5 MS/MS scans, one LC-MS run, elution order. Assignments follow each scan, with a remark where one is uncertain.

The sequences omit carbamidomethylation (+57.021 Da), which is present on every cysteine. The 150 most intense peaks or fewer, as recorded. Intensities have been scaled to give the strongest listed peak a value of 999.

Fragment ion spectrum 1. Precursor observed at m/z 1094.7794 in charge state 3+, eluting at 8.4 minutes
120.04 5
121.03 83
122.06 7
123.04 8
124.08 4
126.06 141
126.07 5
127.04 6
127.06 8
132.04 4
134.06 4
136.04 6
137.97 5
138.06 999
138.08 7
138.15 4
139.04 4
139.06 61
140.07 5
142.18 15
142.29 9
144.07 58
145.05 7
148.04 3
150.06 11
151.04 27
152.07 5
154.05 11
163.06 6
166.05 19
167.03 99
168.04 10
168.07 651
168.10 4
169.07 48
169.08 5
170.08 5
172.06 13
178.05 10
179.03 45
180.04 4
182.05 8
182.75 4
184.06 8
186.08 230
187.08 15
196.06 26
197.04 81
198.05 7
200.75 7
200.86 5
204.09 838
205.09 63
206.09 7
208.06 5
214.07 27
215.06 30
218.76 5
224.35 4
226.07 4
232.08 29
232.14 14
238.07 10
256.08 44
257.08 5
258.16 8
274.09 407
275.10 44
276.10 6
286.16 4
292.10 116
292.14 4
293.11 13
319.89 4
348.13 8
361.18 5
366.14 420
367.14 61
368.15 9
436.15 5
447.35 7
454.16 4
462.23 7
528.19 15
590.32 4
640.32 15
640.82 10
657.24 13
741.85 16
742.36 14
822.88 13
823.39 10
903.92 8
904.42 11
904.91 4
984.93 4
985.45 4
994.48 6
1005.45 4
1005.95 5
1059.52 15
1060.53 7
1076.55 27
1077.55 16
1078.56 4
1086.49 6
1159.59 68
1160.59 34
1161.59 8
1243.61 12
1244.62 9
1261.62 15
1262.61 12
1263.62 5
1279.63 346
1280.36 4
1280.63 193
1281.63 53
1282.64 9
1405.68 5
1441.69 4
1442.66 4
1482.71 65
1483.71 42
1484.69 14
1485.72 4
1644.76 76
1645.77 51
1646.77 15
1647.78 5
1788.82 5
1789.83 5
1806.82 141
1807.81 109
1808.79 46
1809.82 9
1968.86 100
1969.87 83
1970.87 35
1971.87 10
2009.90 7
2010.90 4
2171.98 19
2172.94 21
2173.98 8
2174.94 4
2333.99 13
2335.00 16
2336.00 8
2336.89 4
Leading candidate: unknown
Measured neutral mass: 3281.316 Da

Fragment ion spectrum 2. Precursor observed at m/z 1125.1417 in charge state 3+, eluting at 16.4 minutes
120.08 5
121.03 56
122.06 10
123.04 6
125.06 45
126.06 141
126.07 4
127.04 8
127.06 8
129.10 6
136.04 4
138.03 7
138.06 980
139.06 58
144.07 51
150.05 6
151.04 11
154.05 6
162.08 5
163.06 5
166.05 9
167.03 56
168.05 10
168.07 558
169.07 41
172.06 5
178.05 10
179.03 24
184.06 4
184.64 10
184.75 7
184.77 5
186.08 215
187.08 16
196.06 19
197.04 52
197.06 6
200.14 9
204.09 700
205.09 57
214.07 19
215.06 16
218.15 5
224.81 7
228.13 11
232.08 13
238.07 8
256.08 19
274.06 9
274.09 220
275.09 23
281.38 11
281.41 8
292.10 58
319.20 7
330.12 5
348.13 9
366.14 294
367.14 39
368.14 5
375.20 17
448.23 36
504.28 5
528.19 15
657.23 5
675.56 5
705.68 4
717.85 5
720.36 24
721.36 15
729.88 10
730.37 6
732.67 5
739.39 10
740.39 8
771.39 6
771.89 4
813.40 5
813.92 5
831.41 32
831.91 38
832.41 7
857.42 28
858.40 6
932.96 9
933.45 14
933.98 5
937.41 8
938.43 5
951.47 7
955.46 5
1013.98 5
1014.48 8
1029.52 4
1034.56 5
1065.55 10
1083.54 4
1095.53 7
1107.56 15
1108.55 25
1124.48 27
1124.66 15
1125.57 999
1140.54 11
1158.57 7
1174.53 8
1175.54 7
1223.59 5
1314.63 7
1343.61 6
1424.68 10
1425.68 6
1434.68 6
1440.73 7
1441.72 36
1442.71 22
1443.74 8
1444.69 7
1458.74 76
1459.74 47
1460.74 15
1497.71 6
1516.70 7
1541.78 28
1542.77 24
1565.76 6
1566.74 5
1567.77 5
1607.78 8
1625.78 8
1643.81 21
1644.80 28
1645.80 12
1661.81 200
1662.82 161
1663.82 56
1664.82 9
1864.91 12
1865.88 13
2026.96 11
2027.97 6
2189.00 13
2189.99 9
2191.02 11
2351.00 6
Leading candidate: no reliable match
Measured neutral mass: 3372.403 Da

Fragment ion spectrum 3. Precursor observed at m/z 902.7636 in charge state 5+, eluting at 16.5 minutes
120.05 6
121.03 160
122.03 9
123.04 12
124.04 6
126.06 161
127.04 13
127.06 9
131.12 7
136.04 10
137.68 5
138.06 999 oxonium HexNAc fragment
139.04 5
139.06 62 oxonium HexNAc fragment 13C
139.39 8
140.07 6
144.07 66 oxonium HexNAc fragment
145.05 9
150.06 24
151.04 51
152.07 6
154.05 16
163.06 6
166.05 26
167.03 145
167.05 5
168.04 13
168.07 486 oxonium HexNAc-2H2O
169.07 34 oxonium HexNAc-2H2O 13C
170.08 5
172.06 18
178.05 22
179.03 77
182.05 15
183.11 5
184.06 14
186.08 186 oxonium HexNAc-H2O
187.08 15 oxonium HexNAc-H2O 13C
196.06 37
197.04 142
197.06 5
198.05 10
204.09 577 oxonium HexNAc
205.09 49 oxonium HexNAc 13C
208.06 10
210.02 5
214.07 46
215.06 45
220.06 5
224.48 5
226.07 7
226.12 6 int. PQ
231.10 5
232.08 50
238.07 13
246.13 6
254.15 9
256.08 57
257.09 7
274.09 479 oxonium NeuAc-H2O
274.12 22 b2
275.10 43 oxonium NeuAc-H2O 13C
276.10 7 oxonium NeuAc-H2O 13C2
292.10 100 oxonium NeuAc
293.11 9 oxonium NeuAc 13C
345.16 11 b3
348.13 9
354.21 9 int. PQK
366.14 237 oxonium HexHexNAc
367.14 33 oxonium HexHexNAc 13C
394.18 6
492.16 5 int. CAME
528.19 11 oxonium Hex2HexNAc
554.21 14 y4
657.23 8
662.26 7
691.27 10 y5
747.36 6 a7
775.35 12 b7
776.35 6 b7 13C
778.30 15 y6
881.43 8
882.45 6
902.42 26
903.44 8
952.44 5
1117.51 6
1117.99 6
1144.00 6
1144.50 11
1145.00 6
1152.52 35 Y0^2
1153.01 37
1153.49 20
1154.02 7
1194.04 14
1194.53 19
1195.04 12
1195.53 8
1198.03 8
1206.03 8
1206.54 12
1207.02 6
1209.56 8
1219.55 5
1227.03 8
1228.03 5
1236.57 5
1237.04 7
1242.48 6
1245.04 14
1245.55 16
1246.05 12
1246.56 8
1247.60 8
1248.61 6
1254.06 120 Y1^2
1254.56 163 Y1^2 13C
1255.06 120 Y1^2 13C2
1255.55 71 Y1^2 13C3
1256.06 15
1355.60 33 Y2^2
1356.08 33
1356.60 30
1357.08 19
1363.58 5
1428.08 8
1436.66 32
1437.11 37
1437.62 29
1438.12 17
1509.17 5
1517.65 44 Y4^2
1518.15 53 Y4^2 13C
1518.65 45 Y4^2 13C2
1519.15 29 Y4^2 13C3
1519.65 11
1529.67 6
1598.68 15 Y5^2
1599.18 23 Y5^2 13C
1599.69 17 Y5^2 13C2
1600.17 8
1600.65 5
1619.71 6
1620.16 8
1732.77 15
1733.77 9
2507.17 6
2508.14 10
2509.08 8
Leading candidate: ICAMEGLPQKHN(HexNAc4Hex5NeuAc2)FSHCCSK via the M+1 peak - 90%
Calculated monoisotopic mass: 4507.7792 Da | Cleavages seen: 6 of 18 | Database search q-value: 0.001 | Measured neutral mass: 4508.782 Da (M+1 peak)

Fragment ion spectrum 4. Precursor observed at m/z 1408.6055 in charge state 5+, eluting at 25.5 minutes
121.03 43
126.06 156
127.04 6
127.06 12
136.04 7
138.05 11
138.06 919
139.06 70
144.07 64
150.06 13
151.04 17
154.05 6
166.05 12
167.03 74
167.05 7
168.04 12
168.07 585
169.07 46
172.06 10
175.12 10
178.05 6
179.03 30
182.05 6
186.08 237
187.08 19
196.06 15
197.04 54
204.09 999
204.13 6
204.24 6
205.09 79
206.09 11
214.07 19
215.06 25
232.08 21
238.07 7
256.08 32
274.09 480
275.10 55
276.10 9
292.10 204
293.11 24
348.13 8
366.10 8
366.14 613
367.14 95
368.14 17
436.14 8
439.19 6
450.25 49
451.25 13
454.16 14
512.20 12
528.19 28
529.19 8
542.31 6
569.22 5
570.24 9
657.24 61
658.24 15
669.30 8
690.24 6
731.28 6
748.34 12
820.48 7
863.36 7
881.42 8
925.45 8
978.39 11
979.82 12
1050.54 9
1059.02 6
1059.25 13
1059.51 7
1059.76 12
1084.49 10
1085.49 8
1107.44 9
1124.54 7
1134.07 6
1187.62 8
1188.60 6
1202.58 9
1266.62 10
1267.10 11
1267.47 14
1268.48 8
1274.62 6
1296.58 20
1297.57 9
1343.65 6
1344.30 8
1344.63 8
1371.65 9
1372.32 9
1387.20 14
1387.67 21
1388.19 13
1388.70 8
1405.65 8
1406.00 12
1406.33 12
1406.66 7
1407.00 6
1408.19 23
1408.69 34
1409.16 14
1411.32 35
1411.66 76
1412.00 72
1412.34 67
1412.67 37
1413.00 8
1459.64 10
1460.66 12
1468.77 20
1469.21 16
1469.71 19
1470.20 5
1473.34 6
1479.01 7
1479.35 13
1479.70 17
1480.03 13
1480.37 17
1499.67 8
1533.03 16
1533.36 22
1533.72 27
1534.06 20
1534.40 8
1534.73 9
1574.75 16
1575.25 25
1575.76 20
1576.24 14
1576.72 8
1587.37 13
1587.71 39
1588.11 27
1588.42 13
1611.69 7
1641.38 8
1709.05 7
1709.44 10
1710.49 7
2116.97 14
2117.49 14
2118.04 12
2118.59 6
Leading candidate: none found
Measured neutral mass: 7037.991 Da

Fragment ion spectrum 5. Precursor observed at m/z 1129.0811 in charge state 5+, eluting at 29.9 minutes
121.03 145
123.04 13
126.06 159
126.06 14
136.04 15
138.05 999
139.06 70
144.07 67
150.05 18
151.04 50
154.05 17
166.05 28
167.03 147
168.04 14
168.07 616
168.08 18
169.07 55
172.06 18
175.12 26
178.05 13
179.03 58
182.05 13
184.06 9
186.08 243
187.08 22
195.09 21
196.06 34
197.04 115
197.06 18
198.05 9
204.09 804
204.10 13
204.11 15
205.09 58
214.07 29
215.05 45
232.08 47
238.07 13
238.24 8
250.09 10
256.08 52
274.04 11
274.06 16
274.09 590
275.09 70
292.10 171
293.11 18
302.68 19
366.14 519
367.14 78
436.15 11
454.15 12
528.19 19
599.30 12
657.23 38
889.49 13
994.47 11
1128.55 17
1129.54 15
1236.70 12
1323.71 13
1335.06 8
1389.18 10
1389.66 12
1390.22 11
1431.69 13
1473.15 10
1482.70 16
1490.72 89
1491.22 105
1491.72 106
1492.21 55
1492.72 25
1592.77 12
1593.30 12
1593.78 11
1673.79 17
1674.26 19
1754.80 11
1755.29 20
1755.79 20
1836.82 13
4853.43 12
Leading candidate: unknown
Measured neutral mass: 5640.369 Da

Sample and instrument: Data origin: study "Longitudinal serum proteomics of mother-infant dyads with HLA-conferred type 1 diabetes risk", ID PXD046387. organism=Homo sapiens. Recorded for this sample: material: serum; clinical group: HLA-conferred type 1 diabetes risk; time: time of delivery. The peptides come from proteins digested with trypsin. The mass spectrometer used was Q Exactive HF, with HCD as the fragmentation method.